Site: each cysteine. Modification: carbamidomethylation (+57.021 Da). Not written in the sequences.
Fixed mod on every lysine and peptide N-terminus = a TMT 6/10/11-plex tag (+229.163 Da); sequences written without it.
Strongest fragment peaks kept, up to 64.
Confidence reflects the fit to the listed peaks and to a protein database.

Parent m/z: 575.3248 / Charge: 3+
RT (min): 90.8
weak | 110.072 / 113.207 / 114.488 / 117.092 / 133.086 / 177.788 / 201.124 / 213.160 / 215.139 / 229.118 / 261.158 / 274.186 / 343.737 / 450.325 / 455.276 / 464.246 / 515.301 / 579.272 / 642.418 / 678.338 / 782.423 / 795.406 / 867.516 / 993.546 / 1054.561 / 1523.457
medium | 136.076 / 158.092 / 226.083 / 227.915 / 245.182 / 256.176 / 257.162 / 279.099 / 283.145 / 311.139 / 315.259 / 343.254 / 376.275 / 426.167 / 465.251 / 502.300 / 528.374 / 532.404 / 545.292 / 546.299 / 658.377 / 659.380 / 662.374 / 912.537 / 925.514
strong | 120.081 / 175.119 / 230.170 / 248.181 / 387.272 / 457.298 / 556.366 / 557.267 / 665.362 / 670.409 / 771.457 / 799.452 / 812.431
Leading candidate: INVNEIFYDLVR 99%
Modified residues: only the fixed ones
Monoisotopic mass: 1722.9508 Da
Share of listed intensity explained: 73%
Order taken from the database: none
Annotated peaks:
  175.12 y(1)
  274.19 y(2)
  387.27 y(3)
  502.30 y(4)
  665.36 y(5)
  812.43 y(6)
  925.51 y(7)
  1054.56 y(8)
  343.25 b(1)
  457.30 b(2)
  556.37 b(3)
  670.41 b(4)
  799.45 b(5)
  912.54 b(6)
  158.09 y(1)-NH3
  256.18 y(2)-H2O
  257.16 y(2)-NH3
  795.41 y(6)-NH3
  782.42 b(5)-NH3
  315.26 a(1)
  528.37 a(3)
  642.42 a(4)
  771.46 a(5)
  201.12 int(DL-CO)
  213.16 int(LV)
  229.12 int(DL)
  261.16 int(IF)
  279.10 int(YD)
  283.15 int(FY-CO)
  311.14 int(FY)
  426.17 int(FYD)
  120.08 Imm-F
  136.08 Imm-Y
  230.17 whole tag

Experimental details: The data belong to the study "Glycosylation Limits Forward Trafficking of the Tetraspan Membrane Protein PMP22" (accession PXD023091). In terms of species, the sample is from Homo sapiens. Sample details: strain: HEK293; material: cell lysate; treatment: anti-myc co-immunoprecipitation (PMP22 bait); extract: anti-myc immunoprecipitate; method: TMT 6-plex, MudPIT LC-MS/MS. Cleavage enzyme: trypsin. Fragmentation was done with HCD.